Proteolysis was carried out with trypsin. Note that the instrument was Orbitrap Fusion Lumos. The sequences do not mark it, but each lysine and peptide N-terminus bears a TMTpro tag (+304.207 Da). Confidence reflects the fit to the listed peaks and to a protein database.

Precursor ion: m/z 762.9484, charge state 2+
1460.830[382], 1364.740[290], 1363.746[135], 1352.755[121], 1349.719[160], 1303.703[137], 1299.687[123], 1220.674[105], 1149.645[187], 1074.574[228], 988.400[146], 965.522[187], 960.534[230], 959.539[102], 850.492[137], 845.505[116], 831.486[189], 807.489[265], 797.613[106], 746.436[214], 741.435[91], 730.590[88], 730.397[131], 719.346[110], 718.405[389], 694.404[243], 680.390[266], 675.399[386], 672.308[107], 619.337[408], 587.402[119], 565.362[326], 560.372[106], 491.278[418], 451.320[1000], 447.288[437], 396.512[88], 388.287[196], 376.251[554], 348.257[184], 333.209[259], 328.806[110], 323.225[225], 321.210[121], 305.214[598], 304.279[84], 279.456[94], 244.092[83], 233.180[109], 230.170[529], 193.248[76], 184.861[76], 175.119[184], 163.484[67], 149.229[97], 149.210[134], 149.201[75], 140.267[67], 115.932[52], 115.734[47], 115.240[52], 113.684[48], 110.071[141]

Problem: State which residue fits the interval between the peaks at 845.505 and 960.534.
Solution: The spacing of 115.029 matches aspartate (D), whose residue mass is 115.027.

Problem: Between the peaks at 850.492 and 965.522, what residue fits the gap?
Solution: The gap comes to 115.030. The residue that fits is aspartate (D), residue mass 115.027.

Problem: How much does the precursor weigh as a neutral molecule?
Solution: Subtract 1.00728 from the m/z and multiply the result by 2: 1523.882 Da.

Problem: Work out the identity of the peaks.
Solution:
y1 +K: 451.320
y2 +N: 565.362
y3 +D: 680.390
y5 +AV: 850.492
y6 +D: 965.522
y8 +AI: 1149.645
b1 +A: 376.251
b2 +A: 447.288
b3 +I: 560.372
b4 +D: 675.399
b5 +A: 746.436
b6 +V: 845.505
b7 +D: 960.534
b8 +N: 1074.574
a1: 348.257
whole tag: 305.214

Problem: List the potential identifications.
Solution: AAIDAVDNK
Estimated confidence: very strong

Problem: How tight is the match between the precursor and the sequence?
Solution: The computed m/z is 762.9475; the error is therefore +1.2 ppm.

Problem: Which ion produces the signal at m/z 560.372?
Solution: m/z 560.372 = b3; the first 3 residues (AAI), charge 1+.